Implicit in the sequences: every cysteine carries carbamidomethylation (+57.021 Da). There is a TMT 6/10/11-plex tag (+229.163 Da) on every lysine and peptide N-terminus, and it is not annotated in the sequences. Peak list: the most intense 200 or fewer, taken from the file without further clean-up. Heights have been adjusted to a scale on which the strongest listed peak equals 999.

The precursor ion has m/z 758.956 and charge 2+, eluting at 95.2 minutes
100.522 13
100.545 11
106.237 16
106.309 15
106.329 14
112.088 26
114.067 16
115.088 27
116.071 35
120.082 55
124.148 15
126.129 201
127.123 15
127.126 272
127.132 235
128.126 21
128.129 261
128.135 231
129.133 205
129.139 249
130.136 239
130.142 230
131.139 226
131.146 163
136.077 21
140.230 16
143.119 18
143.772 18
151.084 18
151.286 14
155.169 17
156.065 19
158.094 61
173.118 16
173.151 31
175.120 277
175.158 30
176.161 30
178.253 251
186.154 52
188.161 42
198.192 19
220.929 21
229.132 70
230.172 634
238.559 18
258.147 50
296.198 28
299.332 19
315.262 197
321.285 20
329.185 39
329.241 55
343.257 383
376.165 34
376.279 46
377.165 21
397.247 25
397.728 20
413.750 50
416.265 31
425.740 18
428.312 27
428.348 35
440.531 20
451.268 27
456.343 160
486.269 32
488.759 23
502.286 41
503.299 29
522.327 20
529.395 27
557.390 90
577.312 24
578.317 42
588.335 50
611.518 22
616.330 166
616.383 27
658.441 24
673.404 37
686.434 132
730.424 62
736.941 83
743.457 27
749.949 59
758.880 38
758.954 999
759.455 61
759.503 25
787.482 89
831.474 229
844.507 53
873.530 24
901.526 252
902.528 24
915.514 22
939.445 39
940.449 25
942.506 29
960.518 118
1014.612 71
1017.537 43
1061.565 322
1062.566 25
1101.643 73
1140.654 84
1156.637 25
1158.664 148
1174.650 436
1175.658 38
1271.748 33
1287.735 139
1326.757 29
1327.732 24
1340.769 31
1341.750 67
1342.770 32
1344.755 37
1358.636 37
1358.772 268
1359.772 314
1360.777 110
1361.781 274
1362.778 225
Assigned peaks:
| m/z | ion |
|---|---|
| 175.120 | y1 +R |
| 416.265 | y4 +GLA |
| 503.299 | y5 +S |
| 616.383 | y6 +L |
| 673.404 | y7 +G |
| 730.424 | y8 +G |
| 831.474 | y9 +T |
| 960.518 | y10 +E |
| 1061.565 | y11 +T |
| 1174.650 | y12 +L |
| 343.257 | b1 +L |
| 456.343 | b2 +L |
| 557.390 | b3 +T |
| 686.434 | b4 +E |
| 787.482 | b5 +T |
| 844.507 | b6 +G |
| 901.526 | b7 +G |
| 1014.612 | b8 +L |
| 1101.643 | b9 +S |
| 1158.664 | b10 +G |
| 1271.748 | b11 +L |
| 158.094 | y1-NH3 |
| 229.132 | y2-NH3 |
| 486.269 | y5-NH3 |
| 942.506 | y10-H2O |
| 1156.637 | y12-H2O |
| 1140.654 | b10-H2O |
| 315.262 | a1 |
| 428.348 | a2 |
| 529.395 | a3 |
| 658.441 | a4 |
| 873.530 | a7 |
| 749.949 | precursor-H2O++ |
| 758.954 | precursor++ |
| 258.147 | int. GLS |
| 329.185 | int. TGGL |
| 112.088 | imm R-NH3 |
| 230.172 | tag ion |
| 126.129 | tag reporter |
| 127.123 | tag reporter |
| 127.126 | tag reporter |
| 127.132 | tag reporter |
| 128.126 | tag reporter |
| 128.129 | tag reporter |
| 128.135 | tag reporter |
| 129.133 | tag reporter |
| 129.139 | tag reporter |
| 130.136 | tag reporter |
| 130.142 | tag reporter |
| 131.139 | tag reporter |
| 131.146 | tag reporter |
| 759.455 | precursor++ isotope |
| 902.528 | b7 isotope |
| 1062.566 | y11 isotope |
| 1175.658 | y12 isotope |
Candidates:
* LLTETGGLSGLAR (confident)
Chemical formula: C63[13C]4H118N17[15N]O21
Explained intensity: 70%
Source protein: UPF0758 protein Dhaf_4352 (Dhaf_4352, B8FVF5)
Neutral mass: 1515.897 Da
Residues the ladder does not order: none

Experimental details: The sample was prepared from Desulfitobacterium hafniense DCB-2. Sample details: strain: DCB-2; material: cells; extract: OFF-Gel peptide fraction; fraction: 06. Proteolytic enzyme: trypsin. MS/MS on Orbitrap Fusion Lumos, fragmentation by HCD.